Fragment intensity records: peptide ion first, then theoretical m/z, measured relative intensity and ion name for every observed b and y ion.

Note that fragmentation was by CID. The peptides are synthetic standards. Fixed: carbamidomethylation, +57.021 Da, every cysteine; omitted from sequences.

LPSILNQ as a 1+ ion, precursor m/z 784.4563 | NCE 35
261.119;9.0 <y2>,298.176;24.0 <b3>,374.203;17.0 <y3>
411.260;67.0 <b4>,487.287;11.0 <y4>,524.344;75.0 <b5>
574.320;7.0 <y5>,638.387;100.0 <b6>,671.372;41.0 <y6>

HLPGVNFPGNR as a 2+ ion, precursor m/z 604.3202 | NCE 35
251.150;32.0 <b2>,252.650;2.0 <b5^2+>,443.236;2.0 <y4>
479.249;12.0 <y9^2+>,504.293;2.0 <b5>,535.791;8.0 <y10^2+>
590.305;1.0 <y5>,704.347;2.0 <y6>,765.404;1.0 <b7>
957.490;100.0 <y9>,1070.574;1.0 <y10>

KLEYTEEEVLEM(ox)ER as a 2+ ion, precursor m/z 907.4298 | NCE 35
371.229;18.2 <b3>,451.197;27.3 <y3>,534.292;27.3 <b4>
580.240;54.5 <y4>,617.814;18.2 <b10^2+>,635.340;18.2 <b5>
693.324;100.0 <y5>,764.383;36.4 <b6>,792.392;63.6 <y6>
843.382;9.1 <y13^2+>,893.425;27.3 <b7>,921.435;54.5 <y7>
1022.468;36.4 <b8>,1050.477;81.8 <y8>,1121.536;63.6 <b9>
1179.520;72.7 <y9>,1234.620;45.5 <b10>,1280.568;90.9 <y10>
1363.663;36.4 <b11>,1443.631;63.6 <y11>,1510.698;9.1 <b12>
1572.673;54.5 <y12>,1685.757;27.3 <y13>

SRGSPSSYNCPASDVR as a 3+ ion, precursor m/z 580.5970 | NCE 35
175.119;2.0 <y1>,244.140;2.0 <b2>,274.187;11.0 <y2>
322.672;15.0 <y6^2+>,388.194;3.0 <b4>,389.214;5.0 <y3>
402.687;15.0 <y7^2+>,411.691;9.0 <b8^2+>,459.709;17.0 <y8^2+>
468.712;15.0 <b9^2+>,476.246;7.0 <y4>,485.247;1.0 <b5>
541.240;17.0 <y9^2+>,547.283;6.0 <y5>,548.727;100.0 <b10^2+>
572.279;21.0 <b6>,597.254;2.0 <b11^2+>,628.272;2.0 <y11^2+>
632.772;3.0 <b12^2+>,644.336;61.0 <y6>,659.311;7.0 <b7>
676.799;6.0 <y12^2+>,733.802;17.0 <b14^2+>,748.825;1.0 <y14^2+>
783.336;5.0 <b15^2+>,804.367;13.0 <y7>,822.374;7.0 <b8>
918.410;7.0 <y8>,936.417;5.0 <b9>,1096.448;5.0 <b10>

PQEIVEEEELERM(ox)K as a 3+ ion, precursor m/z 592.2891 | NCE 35
226.119;12.0 <b2>,294.148;1.0 <y2>,346.692;2.0 <y5^2+>
355.161;5.0 <b3>,411.213;3.0 <y6^2+>,450.249;3.0 <y3>
468.245;4.0 <b4>,475.734;6.0 <y7^2+>,540.255;7.0 <y8^2+>
567.314;3.0 <b5>,579.292;4.0 <y4>,604.777;3.0 <y9^2+>
654.311;14.0 <y10^2+>,692.376;3.0 <y5>,696.356;4.0 <b6>
710.853;22.0 <y11^2+>,741.360;3.0 <b12^2+>,775.374;100.0 <y12^2+>
814.877;2.0 <b13^2+>,821.419;4.0 <y6>,825.399;3.0 <b7>
839.404;36.0 <y13^2+>,950.461;1.0 <y7>,954.441;2.0 <b8>
1083.484;2.0 <b9>

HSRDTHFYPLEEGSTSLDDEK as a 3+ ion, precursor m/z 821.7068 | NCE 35
276.155;9.0 <y2>,353.666;8.0 <y6^2+>,367.670;12.0 <b6^2+>
381.199;3.0 <b3>,391.182;8.0 <y3>,441.204;43.0 <b7^2+>
476.217;2.0 <y9^2+>,496.226;17.0 <b4>,506.209;7.0 <y4>
522.736;63.0 <b8^2+>,540.738;1.0 <y10^2+>,571.262;18.0 <b9^2+>
597.274;4.0 <b5>,605.260;2.0 <y11^2+>,619.293;11.0 <y5>
627.804;18.0 <b10^2+>,661.802;3.0 <y12^2+>,692.326;43.0 <b11^2+>
706.325;14.0 <y6>,710.328;100.0 <y13^2+>,734.333;21.0 <b6>
756.847;59.0 <b12^2+>,785.358;27.0 <b13^2+>,791.860;31.0 <y14^2+>
807.373;15.0 <y7>,828.874;1.0 <b14^2+>,865.394;3.0 <y15^2+>
879.398;9.0 <b15^2+>,881.401;22.0 <b7>,894.405;15.0 <y8>
922.914;4.0 <b16^2+>,933.923;4.0 <y16^2+>,951.427;39.0 <y9>
979.456;9.0 <b17^2+>,984.447;17.0 <y17^2+>,1036.969;23.0 <b18^2+>
1041.961;1.0 <y18^2+>,1044.465;77.0 <b8>,1080.469;31.0 <y10>
1094.483;70.0 <b19^2+>,1141.517;3.0 <b9>,1159.004;22.0 <b20^2+>
1163.527;2.0 <y20^2+>,1209.512;27.0 <y11>,1254.601;2.0 <b10>
1322.596;8.0 <y12>,1383.644;3.0 <b11>,1419.649;60.0 <y13>
1582.712;7.0 <y14>,1729.780;1.0 <y15>

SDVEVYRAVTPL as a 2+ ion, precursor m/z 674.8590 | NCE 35
229.155;35.0 <y2>,330.202;43.0 <y3>,429.271;1.0 <y4>
431.177;2.0 <b4>,500.308;2.0 <y5>,510.261;1.0 <b9^2+>
530.246;6.0 <b5>,560.785;11.0 <b10^2+>,573.830;2.0 <y10^2+>
609.312;7.0 <b11^2+>,631.343;3.0 <y11^2+>,656.409;10.0 <y6>
693.309;3.0 <b6>,819.472;9.0 <y7>,849.410;5.0 <b7>
918.541;3.0 <y8>,920.447;3.0 <b8>,1019.516;92.0 <b9>
1047.583;2.0 <y9>,1120.563;100.0 <b10>

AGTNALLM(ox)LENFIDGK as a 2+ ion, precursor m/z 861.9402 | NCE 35
319.161;18.2 <y3>,432.245;9.1 <y4>,579.314;18.2 <y5>
641.362;9.1 <b7>,693.357;27.3 <y6>,747.387;9.1 <y13^2+>
788.397;18.2 <b8>,822.399;36.4 <y7>,826.422;9.1 <y15^2+>
935.483;36.4 <y8>,1030.524;9.1 <b10>,1082.519;54.5 <y9>
1195.603;63.6 <y10>,1291.635;9.1 <b12>,1308.687;36.4 <y11>
1404.719;100.0 <b13>,1519.746;18.2 <b14>

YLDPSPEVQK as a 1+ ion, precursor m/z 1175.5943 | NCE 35
374.240;2.0 <y3>,600.335;21.0 <y5>,687.367;2.0 <y6>
784.420;100.0 <y7>,802.362;2.0 <b7>,899.447;5.0 <y8>
901.430;8.0 <b8>,1029.489;6.0 <b9>

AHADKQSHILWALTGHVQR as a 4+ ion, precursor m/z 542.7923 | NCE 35
175.119;1.0 <y1>,209.103;15.0 <b2>,262.135;2.0 <b5^2+>
270.156;6.0 <y4^2+>,270.824;1.0 <y7^3+>,280.140;4.0 <b3>
298.667;4.0 <y5^2+>,303.178;4.0 <y2>,349.191;6.0 <y6^2+>
356.530;1.0 <y9^3+>,369.680;2.0 <b7^2+>,395.167;6.0 <b4>
402.246;9.0 <y3>,405.733;6.0 <y7^2+>,429.891;2.0 <b11^3+>
431.919;2.0 <y11^3+>,438.210;8.0 <b8^2+>,441.251;5.0 <y8^2+>
453.570;1.0 <b12^3+>,477.605;8.0 <y12^3+>,491.265;1.0 <b13^3+>
494.752;21.0 <b9^2+>,506.616;4.0 <y13^3+>,523.262;11.0 <b5>
524.948;51.0 <b14^3+>,534.291;100.0 <y9^2+>,551.294;4.0 <b10^2+>
589.641;6.0 <b16^3+>,590.833;22.0 <y10^2+>,592.001;21.0 <y15^3+>
596.326;15.0 <y5>,622.664;2.0 <b17^3+>,630.343;15.0 <y16^3+>
644.333;6.0 <b11^2+>,647.375;10.0 <y11^2+>,654.022;75.0 <y17^3+>
665.350;3.0 <b18^3+>,679.852;22.0 <b12^2+>,697.374;17.0 <y6>
699.708;3.0 <y18^3+>,715.904;3.0 <y12^2+>,736.394;12.0 <b13^2+>
738.353;1.0 <b7>,759.420;3.0 <y13^2+>,786.918;2.0 <b14^2+>
810.458;5.0 <y7>,815.428;6.0 <b15^2+>,823.450;3.0 <y14^2+>
881.495;4.0 <y8>,883.958;2.0 <b16^2+>,1067.574;1.0 <y9>

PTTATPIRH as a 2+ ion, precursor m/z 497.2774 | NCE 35
156.077;6.0 <y1>,199.108;15.0 <b2>,261.661;2.0 <y4^2+>
300.155;5.0 <b3>,312.178;9.0 <y2>,371.193;15.0 <b4>
398.227;14.0 <y7^2+>,419.743;20.0 <b8^2+>,425.262;4.0 <y3>
448.751;32.0 <y8^2+>,472.240;27.0 <b5>,522.315;100.0 <y4>
623.362;49.0 <y5>,682.377;2.0 <b7>,694.399;28.0 <y6>
795.447;58.0 <y7>,838.478;31.0 <b8>,896.495;8.0 <y8>

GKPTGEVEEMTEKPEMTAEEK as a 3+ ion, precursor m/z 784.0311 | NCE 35
531.760;1.0 <y9^2+>,708.323;1.0 <y6>,712.326;3.0 <y12^2+>
841.368;1.0 <y14^2+>,890.903;3.0 <y15^2+>,927.442;1.0 <b9>
934.419;8.0 <y8>,955.424;1.0 <y16^2+>,983.935;8.0 <y17^2+>
1034.458;5.0 <y18^2+>,1037.969;4.0 <b19^2+>,1062.514;1.0 <y9>
1082.985;100.0 <y19^2+>,1102.490;2.0 <b20^2+>,1288.573;2.0 <b12>

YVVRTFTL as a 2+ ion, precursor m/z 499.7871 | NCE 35
233.150;19.0 <y2>,263.139;34.0 <b2>,362.207;5.0 <b3>
368.721;4.0 <y6^2+>,380.218;3.0 <y3>,383.716;2.0 <b6^2+>
434.240;28.0 <b7^2+>,481.266;11.0 <y4>,518.309;10.0 <b4>
619.356;7.0 <b5>,637.367;15.0 <y5>,736.435;100.0 <y6>
766.425;32.0 <b6>,835.504;2.0 <y7>,867.472;28.0 <b7>

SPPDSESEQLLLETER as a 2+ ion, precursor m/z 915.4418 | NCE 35
282.145;2.0 <b3>,304.162;3.0 <y2>,397.172;7.0 <b4>
405.209;33.0 <y3>,484.204;4.0 <b5>,534.252;62.0 <y4>
609.322;2.0 <y10^2+>,613.246;18.0 <b6>,647.336;100.0 <y5>
673.844;3.0 <y11^2+>,700.278;6.0 <b7>,760.420;69.0 <y6>
823.399;84.0 <y14^2+>,829.321;18.0 <b8>,871.926;81.0 <y15^2+>
873.504;43.0 <y7>,957.380;17.0 <b9>,1001.563;46.0 <y8>
1070.464;28.0 <b10>,1130.605;26.0 <y9>,1183.548;45.0 <b11>
1217.637;61.0 <y10>,1296.632;40.0 <b12>,1346.680;13.0 <y11>
1425.674;22.0 <b13>,1433.712;26.0 <y12>,1526.722;3.0 <b14>
1548.739;12.0 <y13>,1645.792;67.0 <y14>,1655.765;4.0 <b15>